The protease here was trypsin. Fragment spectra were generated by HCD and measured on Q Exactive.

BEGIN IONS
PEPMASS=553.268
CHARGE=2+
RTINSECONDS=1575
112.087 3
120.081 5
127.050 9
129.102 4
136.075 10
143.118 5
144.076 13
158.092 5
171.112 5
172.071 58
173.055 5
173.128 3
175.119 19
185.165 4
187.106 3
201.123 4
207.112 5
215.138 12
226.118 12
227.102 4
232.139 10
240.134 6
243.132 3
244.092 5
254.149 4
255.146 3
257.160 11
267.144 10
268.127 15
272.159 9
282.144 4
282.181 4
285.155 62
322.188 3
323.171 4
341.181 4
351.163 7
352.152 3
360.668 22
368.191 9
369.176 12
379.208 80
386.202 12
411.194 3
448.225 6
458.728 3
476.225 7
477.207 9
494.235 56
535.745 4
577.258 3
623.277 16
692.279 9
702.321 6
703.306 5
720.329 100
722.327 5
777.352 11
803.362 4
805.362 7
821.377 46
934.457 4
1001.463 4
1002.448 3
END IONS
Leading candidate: NGLTPEN[Deamidated]GFR
Chance of being right: 0.99
PTMs: deamidation on N7
Elemental formula: C47H72N14O17
Calculated mass: 1104.5200 Da
Backbone bonds with an ion: 8 of 9
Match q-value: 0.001
Observed mass: 1104.521 Da
Order taken from the database: N1-G2
Peaks accounted for: 175.119 y1, 322.188 y2, 379.208 y3, 494.235 y4, 623.277 y5, 720.329 y6, 360.668 y6^2+, 821.377 y7, 411.194 y7^2+, 934.457 y8, 172.071 b2, 285.155 b3, 386.202 b4, 158.092 y1-17, 476.225 y4-18, 477.207 y4-17, 702.321 y6-18, 703.306 y6-17, 352.152 y6-17^2+, 803.362 y7-18, 458.728 y8-18^2+, 267.144 b3-18, 268.127 b3-17, 368.191 b4-18, 369.176 b4-17, 144.076 a2, 257.160 a3, 143.118 internal GL-28, 171.112 internal GL, 173.055 internal N[Deamidated]G, 215.138 internal LT, 227.102 internal PE, 254.149 internal GLT-18, 272.159 internal GLT, 112.087 Imm-R-17, 120.081 Imm-F